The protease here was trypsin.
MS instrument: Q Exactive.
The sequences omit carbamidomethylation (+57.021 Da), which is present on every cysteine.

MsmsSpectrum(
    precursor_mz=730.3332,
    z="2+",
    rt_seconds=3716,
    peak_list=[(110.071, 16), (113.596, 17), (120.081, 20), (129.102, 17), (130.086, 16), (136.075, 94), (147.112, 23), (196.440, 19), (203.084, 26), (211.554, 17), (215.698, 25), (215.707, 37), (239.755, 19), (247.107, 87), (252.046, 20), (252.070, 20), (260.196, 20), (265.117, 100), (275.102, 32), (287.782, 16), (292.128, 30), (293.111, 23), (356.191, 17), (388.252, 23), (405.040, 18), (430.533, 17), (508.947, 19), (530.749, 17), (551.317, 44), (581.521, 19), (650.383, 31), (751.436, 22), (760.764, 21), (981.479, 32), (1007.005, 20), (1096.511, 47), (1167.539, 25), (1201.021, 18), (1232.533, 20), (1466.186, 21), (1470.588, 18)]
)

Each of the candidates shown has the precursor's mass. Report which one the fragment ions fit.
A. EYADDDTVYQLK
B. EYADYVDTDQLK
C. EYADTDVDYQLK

A, that is, EYADDDTVYQLK. For the b and y ions, the match counts are 10 for A, 7 for B and 8 for C.

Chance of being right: 99%
Ions assigned: a2 = 265.117, Imm-Y = 136.075, y9 = 1096.511, y4 = 551.317, y8 = 981.479, b2-H2O = 275.102, y5 = 650.383, internal YQ = 292.128, y10 = 1167.539, b2 = 293.111, y3 = 388.252, y1 = 147.112, y6 = 751.436, y2 = 260.196, y1-H2O = 129.102, y1-NH3 = 130.086